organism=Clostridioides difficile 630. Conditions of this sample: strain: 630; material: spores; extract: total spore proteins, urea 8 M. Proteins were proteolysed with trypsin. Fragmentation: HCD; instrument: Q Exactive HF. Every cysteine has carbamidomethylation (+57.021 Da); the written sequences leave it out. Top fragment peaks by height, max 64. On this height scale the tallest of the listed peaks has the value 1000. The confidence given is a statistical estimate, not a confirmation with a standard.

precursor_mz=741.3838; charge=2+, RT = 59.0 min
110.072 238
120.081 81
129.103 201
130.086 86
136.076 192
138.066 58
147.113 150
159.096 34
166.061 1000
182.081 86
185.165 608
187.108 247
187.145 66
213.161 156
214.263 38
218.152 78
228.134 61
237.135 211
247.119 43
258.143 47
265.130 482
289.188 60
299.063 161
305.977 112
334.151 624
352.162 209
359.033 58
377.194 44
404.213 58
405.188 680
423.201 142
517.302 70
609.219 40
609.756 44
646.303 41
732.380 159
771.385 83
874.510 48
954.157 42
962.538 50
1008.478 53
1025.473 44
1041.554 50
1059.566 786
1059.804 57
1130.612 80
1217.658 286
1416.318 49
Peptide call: (+27.99)-HVSAPSGTSILDAAK
Chance of being right: 0.90
Mods: formylation on the N-terminus; Formula: C63H104N18O23; Precursor mass error: +0.6 ppm; Backbone bonds with an ion: 9 of 14; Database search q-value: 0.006; Protein: Iron-only hydrogenase, catalytic subunit HymC-like (CD630_34070, Q180Q5); Protein's organism: Clostridioides difficile
Annotated peaks: {"immonium H": 110.072, "y1-18": 129.103, "y1-17": 130.086, "a1": 138.066, "y1": 147.113, "b1": 166.061, "internal-VS": 187.108, "y2": 218.152, "a2": 237.135, "b2-18": 247.119, "b2": 265.130, "y3": 289.188, "b3-18": 334.151, "b3": 352.162, "y4": 404.213, "b4-18": 405.188, "b4": 423.201, "y5": 517.302, "b7-18": 646.303, "precursor-18^2": 732.380, "y11-18": 1041.554, "y11": 1059.566, "y12": 1130.612, "y13": 1217.658}